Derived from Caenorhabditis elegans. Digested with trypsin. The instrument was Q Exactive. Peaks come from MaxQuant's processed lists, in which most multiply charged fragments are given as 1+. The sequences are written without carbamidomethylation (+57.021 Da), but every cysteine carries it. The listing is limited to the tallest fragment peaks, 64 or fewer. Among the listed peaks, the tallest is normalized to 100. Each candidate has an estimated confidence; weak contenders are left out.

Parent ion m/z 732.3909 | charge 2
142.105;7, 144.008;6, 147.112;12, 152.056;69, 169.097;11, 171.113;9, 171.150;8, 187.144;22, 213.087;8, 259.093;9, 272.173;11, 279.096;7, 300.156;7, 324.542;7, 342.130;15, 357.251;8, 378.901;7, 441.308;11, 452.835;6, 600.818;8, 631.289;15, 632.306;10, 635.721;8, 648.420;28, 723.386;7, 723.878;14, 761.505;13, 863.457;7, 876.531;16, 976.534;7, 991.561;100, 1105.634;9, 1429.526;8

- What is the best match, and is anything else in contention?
  - EETIDDLFVVRK (prob. 0.99)

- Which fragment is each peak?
  147.112 y1 +K, 648.420 y5, 761.505 y6 +L, 876.531 y7 +D, 991.561 y8 +D, 259.093 b2 +EE, 342.130 b3-H2O, 723.386 precursor-H2O²⁺, 723.878 precursor-NH3²⁺

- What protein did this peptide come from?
  Bms1-type G domain-containing protein (CELE_Y61A9LA.10, Q9N306), residues 484 to 495.

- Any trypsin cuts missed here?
  1 in total, after R11.

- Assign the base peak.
  It is y8 at m/z 991.561: the last 8 residues (DDLFVVRK), charge 1+.